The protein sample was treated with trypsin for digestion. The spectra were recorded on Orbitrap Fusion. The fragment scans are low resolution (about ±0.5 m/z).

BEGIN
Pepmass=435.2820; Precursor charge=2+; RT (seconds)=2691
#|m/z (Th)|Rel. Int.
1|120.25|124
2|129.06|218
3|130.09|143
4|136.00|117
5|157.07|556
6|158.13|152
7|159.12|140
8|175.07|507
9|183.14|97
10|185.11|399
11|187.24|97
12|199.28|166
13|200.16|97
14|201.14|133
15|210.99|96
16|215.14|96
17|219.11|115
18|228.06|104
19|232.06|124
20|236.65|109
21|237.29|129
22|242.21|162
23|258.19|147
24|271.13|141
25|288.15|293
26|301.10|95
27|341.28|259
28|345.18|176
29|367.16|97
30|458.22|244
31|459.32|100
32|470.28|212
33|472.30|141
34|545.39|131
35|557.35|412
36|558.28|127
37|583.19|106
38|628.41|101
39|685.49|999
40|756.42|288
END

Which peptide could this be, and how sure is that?
LAGAVLIGR
Estimated confidence: almost certain

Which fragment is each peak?
- 175.07: y1
- 232.06: y2
- 345.18: y3
- 458.22: y4
- 557.35: y5
- 628.41: y6
- 685.49: y7
- 756.42: y8
- 185.11: b2
- 242.21: b3
- 157.07: a2
- 459.32: y4 isotope
- 558.28: y5 isotope